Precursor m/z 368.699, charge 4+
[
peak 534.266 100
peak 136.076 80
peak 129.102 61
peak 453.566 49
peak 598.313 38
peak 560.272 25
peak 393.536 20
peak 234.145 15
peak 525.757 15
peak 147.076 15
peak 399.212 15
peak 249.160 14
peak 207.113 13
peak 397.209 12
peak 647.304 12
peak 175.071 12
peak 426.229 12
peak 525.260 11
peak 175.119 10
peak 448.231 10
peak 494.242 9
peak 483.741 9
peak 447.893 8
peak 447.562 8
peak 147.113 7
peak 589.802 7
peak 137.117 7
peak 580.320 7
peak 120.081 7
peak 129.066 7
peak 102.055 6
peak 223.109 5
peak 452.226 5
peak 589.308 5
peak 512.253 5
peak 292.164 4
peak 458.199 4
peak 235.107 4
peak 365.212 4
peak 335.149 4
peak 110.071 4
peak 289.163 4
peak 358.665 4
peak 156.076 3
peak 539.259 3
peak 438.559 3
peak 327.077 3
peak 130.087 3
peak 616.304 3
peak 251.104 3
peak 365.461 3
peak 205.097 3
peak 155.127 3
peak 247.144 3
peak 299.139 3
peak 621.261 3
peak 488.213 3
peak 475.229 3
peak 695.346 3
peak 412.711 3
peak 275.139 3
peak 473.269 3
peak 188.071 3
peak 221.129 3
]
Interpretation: IYKTDRDKYNR
How sure: 0.99
Elemental formula: C64H102N20O20
Theoretical neutral mass: 1470.7579 Da
Cleavages seen: 10 of 10
Organism: Homo sapiens
Neutral mass: 1470.767 Da
Stretches of unproven order: none
Peak labels:
136.076 → immonium Y
175.119 → y1
249.160 → a2
289.163 → y2
292.164 → internal YK
399.212 → y9^3
426.229 → y6^2
452.226 → y3
453.566 → y10^3
475.229 → y7-NH3^2
483.741 → y7^2
488.213 → internal TDRD
525.260 → y8-H2O^2
525.757 → y8-NH3^2
534.266 → y8^2
580.320 → y4
589.308 → y9-H2O^2
589.802 → y9-NH3^2
598.313 → y9^2
695.346 → y5

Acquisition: The analysed material came from Homo sapiens. Experimental condition: material: prostate tissue, FFPE radical prostatectomy; extract: whole cell protein extract, FASP digest; method: super-SILAC spike-in, SAX fractionation, Q Exactive. The digestion used trypsin. Acquired with HCD fragmentation.